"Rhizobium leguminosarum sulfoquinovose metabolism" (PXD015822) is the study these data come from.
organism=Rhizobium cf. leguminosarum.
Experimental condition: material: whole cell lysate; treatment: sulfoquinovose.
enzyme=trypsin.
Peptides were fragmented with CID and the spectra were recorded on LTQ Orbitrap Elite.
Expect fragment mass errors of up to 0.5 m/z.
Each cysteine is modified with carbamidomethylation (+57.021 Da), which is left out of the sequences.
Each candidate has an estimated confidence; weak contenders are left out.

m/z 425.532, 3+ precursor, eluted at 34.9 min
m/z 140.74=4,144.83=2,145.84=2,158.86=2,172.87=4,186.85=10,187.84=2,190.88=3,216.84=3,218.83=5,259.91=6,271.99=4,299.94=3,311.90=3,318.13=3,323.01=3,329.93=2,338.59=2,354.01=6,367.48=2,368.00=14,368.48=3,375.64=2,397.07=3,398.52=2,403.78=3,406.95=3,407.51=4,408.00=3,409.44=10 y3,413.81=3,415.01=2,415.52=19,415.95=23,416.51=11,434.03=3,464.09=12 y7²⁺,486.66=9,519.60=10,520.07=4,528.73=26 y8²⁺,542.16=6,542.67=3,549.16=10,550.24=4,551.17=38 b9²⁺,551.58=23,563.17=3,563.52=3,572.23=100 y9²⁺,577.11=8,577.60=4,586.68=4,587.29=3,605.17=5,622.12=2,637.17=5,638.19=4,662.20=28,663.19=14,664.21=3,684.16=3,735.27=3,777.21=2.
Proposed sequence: MSELEEFHPR - 0.98
Modifications: none
Cleavages seen: 5 of 9